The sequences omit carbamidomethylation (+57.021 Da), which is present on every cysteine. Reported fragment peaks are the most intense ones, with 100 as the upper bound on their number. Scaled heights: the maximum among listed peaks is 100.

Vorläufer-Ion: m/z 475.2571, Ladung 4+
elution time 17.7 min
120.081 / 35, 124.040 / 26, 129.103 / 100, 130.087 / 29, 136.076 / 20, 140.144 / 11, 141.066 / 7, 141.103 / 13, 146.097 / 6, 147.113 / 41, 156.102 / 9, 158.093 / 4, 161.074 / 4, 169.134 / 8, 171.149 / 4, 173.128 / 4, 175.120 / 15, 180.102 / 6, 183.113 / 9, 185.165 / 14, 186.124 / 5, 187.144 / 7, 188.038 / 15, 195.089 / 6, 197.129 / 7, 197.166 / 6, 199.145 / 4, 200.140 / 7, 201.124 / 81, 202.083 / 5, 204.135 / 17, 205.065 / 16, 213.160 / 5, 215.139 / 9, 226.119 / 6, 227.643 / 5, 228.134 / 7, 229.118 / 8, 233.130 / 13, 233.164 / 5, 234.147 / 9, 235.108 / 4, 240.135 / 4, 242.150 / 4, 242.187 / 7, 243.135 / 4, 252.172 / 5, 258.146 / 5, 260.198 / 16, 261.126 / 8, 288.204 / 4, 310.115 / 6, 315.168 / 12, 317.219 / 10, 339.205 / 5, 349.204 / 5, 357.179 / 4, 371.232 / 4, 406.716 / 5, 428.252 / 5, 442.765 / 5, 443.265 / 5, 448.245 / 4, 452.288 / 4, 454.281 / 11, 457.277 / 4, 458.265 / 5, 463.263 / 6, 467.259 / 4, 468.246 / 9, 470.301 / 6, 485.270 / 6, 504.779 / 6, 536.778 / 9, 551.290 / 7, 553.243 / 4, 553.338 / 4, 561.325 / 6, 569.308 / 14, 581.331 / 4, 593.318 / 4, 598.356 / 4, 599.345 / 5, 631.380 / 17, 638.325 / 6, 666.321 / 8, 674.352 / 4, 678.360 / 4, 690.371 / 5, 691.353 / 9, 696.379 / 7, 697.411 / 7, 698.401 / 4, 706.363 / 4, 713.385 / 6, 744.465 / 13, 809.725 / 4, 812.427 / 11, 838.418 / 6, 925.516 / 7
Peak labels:
- y1-18, 129.10
- y1-17, 130.09
- y1, 147.11
- a2, 201.12
- y4^2, 227.64
- b2, 229.12
- y2-18, 242.19
- y2, 260.20
- internal-DGH, 310.12
- b3-18, 339.21
- y6^2, 349.20
- internal-LEN, 357.18
- internal-KLE, 371.23
- y7^2, 406.72
- b4-18, 452.29
- y4, 454.28
- y8^2, 463.26
- b4, 470.30
- internal-KLEN, 485.27
- y9-64^2, 504.78
- y9^2, 536.78
- y5-18, 551.29
- y10-64^2, 561.33
- y5, 569.31
- b5-18, 581.33
- y10^2, 593.32
- b5, 599.35
- y6, 697.41
- b6, 713.39
- y7, 812.43
- y8, 925.52
Putative IDs:
  DIKLENLM[+15.9949]LDKDGHIK - likely
  DLKLENLM[+15.9949]LDKDGHIK - unlikely
Measured neutral mass: 1896.999 Da

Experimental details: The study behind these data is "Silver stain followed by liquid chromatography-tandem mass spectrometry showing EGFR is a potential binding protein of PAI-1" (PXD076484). The sample under study is from Homo sapiens. Digestion: trypsin. Instrument and fragmentation method: Q Exactive Plus, HCD.